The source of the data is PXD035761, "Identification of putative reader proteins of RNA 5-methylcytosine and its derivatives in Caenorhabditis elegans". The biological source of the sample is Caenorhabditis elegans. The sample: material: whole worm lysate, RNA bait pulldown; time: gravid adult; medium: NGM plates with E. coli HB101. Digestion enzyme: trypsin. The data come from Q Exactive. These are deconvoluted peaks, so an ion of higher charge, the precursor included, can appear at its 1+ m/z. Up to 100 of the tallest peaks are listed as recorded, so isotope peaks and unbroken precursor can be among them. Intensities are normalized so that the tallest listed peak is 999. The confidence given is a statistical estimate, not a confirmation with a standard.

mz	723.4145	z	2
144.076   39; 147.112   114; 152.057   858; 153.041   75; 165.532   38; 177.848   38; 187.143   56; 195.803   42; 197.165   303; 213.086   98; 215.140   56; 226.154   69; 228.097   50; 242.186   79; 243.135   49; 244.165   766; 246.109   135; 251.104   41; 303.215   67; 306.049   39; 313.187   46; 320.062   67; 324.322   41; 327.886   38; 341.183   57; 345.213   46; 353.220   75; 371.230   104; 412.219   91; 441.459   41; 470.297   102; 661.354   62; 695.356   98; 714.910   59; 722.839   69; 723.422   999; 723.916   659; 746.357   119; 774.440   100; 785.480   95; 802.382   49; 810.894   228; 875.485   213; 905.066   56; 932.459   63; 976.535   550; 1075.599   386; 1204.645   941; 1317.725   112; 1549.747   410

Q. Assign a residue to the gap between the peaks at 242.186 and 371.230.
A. Observed 129.044, residue mass 129.043, matched to glutamate (E).

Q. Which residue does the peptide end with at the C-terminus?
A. Lysine (K).

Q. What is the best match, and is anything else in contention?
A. KIEVTTISTQTPK
Probability: 99%

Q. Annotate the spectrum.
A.
1204.65,y11
244.17,y2
976.54,y9
1075.60,y10
875.49,y8
147.11,y1
1317.73,y12
371.23,b3
470.30,b4
774.44,y7
785.48,b7
242.19,b2
353.22,b3-H2O
226.15,y2-H2O
661.35,y6
714.91,precursor-NH3²⁺
215.14,internal TI
187.14,internal TI-CO
243.14,internal IE
345.21,y3